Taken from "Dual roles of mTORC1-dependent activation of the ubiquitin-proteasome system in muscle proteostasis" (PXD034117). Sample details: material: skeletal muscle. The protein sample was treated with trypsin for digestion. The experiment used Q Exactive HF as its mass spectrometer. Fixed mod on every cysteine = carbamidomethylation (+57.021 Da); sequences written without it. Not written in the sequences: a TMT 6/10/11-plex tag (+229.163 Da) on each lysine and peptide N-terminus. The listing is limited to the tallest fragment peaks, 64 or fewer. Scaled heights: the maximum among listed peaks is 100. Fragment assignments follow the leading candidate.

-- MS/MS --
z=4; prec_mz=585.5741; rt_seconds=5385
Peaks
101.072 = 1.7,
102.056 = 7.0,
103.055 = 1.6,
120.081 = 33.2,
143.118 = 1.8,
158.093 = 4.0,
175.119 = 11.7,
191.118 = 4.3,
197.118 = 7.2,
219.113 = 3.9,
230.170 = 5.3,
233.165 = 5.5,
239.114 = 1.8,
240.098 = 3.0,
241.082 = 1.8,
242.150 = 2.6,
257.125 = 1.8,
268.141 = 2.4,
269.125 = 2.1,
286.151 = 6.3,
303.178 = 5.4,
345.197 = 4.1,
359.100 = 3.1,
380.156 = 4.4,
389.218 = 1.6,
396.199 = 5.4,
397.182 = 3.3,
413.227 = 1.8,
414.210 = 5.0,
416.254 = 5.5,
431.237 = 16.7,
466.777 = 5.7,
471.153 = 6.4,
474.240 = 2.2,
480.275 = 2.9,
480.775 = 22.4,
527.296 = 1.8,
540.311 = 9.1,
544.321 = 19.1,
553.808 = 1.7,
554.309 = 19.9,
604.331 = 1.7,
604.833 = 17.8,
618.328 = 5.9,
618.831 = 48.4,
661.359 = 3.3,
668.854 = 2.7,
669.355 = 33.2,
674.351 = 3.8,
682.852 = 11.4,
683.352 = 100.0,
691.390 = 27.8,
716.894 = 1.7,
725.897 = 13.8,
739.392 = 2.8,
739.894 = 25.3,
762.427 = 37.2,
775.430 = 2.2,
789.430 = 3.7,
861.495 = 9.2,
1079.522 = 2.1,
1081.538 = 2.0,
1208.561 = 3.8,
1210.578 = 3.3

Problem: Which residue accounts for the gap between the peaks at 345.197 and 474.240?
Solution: The two peaks differ by 129.043; this matches glutamate (E), residue mass 129.043.

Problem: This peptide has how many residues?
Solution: The peptide is 15 residues long.

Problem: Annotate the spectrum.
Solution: y1 +R = 175.119, y2 +Q = 303.178, y3 +Q = 431.237, y4 +I = 544.321, y5 +F = 691.390, y6 +A = 762.427, y7 +V = 861.495, b1 +D = 345.197, b2 +E = 474.240, b3 2+ +K = 416.254, b4 2+ +E = 480.775, b5 2+ +F = 554.309, b6 2+ +E = 618.831, b7 2+ +E = 683.352, b8 2+ +L = 739.894, b9 2+ +V = 789.430, y1-NH3 = 158.093, y2-NH3 = 286.151, y3-H2O = 413.227, y3-NH3 = 414.210, y4-NH3 = 527.296, AF-CO internal = 191.118, AF internal = 219.113, IQ internal = 242.150, QQ internal = 257.125, FIQ internal = 389.218, imm Q = 101.072, imm E = 102.056, imm F = 120.081, cleaved tag = 230.170

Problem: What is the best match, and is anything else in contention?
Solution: DEKEFEELVAFIQQR
Confidence in the match: 0.99

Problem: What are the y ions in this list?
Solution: y1, y2, y3, y4, y5, y6 and y7.

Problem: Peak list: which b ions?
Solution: b1, b2, b3, b4, b5, b6, b7, b8 and b9.